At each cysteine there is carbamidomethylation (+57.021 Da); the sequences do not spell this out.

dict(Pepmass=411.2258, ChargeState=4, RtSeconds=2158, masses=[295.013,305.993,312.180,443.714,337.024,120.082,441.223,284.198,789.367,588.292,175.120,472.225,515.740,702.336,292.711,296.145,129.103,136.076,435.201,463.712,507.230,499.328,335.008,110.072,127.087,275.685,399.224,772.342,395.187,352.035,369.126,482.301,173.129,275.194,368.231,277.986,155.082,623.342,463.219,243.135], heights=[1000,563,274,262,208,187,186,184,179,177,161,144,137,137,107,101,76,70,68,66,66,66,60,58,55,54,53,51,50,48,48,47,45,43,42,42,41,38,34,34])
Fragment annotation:
110.07 → imm. H
120.08 → imm. F
127.09 → internal GP-28
129.10 → b2(2+)
155.08 → internal GP
175.12 → y1
243.14 → internal IE
296.15 → y7(3+)
312.18 → y2
395.19 → y6(2+)
435.20 → y7-17(2+)
441.22 → y3
443.71 → y7(2+)
463.22 → y8-18(2+)
463.71 → y8-17(2+)
472.23 → y8(2+)
482.30 → b4-17
499.33 → b4
507.23 → y9-17(2+)
515.74 → y9(2+)
588.29 → y4
702.34 → y5
772.34 → y6-17
789.37 → y6
Ranked matches:
1. KKIEISGPSNFEHR | 99%
Molecular formula: C72H116N22O22 | Theoretical neutral mass: 1640.8635 Da | Mass error: +6.5 ppm | Share of listed intensity explained: 51%

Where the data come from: In terms of species, the sample is from Homo sapiens. Enzyme used for proteolysis: trypsin. Fragmentation was carried out by HCD.